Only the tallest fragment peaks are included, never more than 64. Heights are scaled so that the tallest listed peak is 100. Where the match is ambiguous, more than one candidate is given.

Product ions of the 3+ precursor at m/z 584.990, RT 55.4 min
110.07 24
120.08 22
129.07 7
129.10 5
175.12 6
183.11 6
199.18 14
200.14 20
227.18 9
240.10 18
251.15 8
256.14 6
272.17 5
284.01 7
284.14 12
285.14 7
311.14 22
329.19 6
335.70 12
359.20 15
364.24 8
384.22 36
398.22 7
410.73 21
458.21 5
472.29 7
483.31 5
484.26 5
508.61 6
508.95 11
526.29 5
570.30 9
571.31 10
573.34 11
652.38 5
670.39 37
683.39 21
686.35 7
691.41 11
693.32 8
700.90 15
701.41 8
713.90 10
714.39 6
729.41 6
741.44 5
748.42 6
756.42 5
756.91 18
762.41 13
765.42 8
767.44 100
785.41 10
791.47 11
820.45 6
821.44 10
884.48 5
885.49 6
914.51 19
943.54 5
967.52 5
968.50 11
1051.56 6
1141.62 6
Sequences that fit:
1) QQAFLLHFPPTLPSR selected as M+1, probability 0.90
Elemental formula: C83H126N22O20
Monoisotopic mass: 1750.9519 Da
Protein match: Chromosome transmission fidelity protein 18 homolog (CHTF18, Q8WVB6)
Position in protein: 503-517
Order not fixed by the main ion series: A3-L6, P13-S14
What each peak is: 767.44 (y7) | 670.39 (y6) | 384.22 (y7++) | 110.07 (Imm-H) | 311.14 (b3-NH3) | 120.08 (Imm-F) | 410.73 (b7-H2O++) | 683.39 (b6-H2O) | 914.51 (y8) | 240.10 (b2-NH3) | 359.20 (y3) | 199.18 (internal LL-CO) | 335.70 (y6++) | 573.34 (y5) | 968.50 (b8-NH3) | 821.44 (b7-NH3) | 227.18 (internal LL) | 570.30 (b5-H2O) | 364.24 (internal LLH) | 251.15 (internal LH) | 285.14 (internal HF) | 398.22 (internal LHF) | 472.29 (y4) | 820.45 (b7-H2O) | 175.12 (y1) | 1051.56 (y9) | 748.42 (y13++) | 458.21 (b4-NH3) | 484.26 (b8-H2O++) | 652.38 (y6-H2O) | 967.52 (b8-H2O) | 526.29 (y9++)

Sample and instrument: Sampled organism(s): Homo sapiens. The proteins underwent trypsin digestion. Fragmentation = HCD.